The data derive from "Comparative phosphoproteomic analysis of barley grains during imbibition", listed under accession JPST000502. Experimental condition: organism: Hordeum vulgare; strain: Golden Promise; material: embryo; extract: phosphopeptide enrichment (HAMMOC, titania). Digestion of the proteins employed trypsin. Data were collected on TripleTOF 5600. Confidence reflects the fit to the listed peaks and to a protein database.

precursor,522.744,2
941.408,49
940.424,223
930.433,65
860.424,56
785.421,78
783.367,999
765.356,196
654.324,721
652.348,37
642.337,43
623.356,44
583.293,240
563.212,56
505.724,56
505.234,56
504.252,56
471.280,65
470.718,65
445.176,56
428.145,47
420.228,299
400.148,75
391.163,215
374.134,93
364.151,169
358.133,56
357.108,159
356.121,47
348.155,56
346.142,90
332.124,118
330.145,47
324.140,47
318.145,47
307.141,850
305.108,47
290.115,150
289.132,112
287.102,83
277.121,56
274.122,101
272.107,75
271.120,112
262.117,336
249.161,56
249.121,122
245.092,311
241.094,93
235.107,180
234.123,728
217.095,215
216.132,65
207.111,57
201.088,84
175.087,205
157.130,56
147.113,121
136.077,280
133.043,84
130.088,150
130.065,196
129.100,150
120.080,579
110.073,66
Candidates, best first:
1) NFEAYIC[Carbamidomethyl]K | 0.99
Modifications: carbamidomethylation on C7
Matched intensity: 71%
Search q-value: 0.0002
Peaks accounted for:
ion	m/z
y6	783.367
y2	307.141
a2	234.123
y5	654.324
F immonium	120.080
b2	262.117
b2-NH3	245.092
y3	420.228
Y immonium	136.077
y4	583.293
b3	391.163
y6-H2O	765.356
int. AY	235.107
int. EAY	364.151
y1-NH3	130.088
y1-H2O	129.100
y2-NH3	290.115
y1	147.113
y2-H2O	289.132
int. IC[Carbamidomethyl]	274.122
b3-NH3	374.134
int. EA	201.088
C(cam) immonium	133.043
y7	930.433
int. AY-CO	207.111
int. FEA	348.155
b4-NH3	445.176
int. FEA-H2O	330.145